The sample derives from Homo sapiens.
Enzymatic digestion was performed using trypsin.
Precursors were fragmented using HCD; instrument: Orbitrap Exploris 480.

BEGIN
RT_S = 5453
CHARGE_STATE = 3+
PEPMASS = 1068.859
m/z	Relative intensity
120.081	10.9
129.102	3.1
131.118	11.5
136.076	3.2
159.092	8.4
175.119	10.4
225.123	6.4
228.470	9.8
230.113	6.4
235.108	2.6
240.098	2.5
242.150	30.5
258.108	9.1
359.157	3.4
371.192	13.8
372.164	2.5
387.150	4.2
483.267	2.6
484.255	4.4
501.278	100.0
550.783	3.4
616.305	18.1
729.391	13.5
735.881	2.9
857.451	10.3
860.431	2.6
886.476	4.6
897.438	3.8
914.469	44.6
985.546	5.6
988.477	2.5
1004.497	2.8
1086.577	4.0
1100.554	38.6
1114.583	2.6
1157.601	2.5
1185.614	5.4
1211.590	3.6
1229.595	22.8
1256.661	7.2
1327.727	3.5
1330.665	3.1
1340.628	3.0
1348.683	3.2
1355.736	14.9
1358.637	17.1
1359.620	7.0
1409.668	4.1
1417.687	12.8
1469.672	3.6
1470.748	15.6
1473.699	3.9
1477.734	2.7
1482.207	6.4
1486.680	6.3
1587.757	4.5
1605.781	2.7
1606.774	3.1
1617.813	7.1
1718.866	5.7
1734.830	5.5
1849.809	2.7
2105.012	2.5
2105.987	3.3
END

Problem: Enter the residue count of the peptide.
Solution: 27 amino acid residues.

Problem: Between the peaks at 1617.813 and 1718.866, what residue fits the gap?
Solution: With a residue mass of 101.048, threonine (T) matches the gap of 101.053.

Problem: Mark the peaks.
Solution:
| m/z | ion |
|---|---|
| 175.119 | y1 |
| 501.278 | y4 |
| 616.305 | y5 |
| 729.391 | y6 |
| 857.451 | y7 |
| 914.469 | y8 |
| 1100.554 | y9 |
| 550.783 | y9++ |
| 1229.595 | y10 |
| 1358.637 | y11 |
| 1486.680 | y12 |
| 1587.757 | y13 |
| 1734.830 | y14 |
| 1849.809 | y15 |
| 1417.687 | y24++ |
| 1482.207 | y25++ |
| 242.150 | b2 |
| 371.192 | b3 |
| 1086.577 | b9 |
| 1185.614 | b10 |
| 1256.661 | b11 |
| 1355.736 | b12 |
| 1470.748 | b13 |
| 735.881 | b13++ |
| 1617.813 | b14 |
| 1718.866 | b15 |
| 988.477 | b17++ |
| 2105.012 | b18 |
| 483.267 | y4-H2O |
| 484.255 | y4-NH3 |
| 897.438 | y8-NH3 |
| 1211.590 | y10-H2O |
| 1340.628 | y11-H2O |
| 1469.672 | y12-NH3 |
| 1473.699 | y25-NH3++ |
| 225.123 | b2-NH3 |
| 230.113 | TQ internal |
| 240.098 | QE-H2O internal |
| 258.108 | QE internal |
| 359.157 | TQE internal |
| 372.164 | WGQ internal |
| 387.150 | QEE internal |
| 120.081 | Imm-F |
| 159.092 | Imm-W |

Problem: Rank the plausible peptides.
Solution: LQEPVTFRDVAVDFTQEEWGQLDPTQR - 0.99

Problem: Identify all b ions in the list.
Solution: b2, b3, b9, b10, b11, b12, b13, b14, b15, b17 and b18.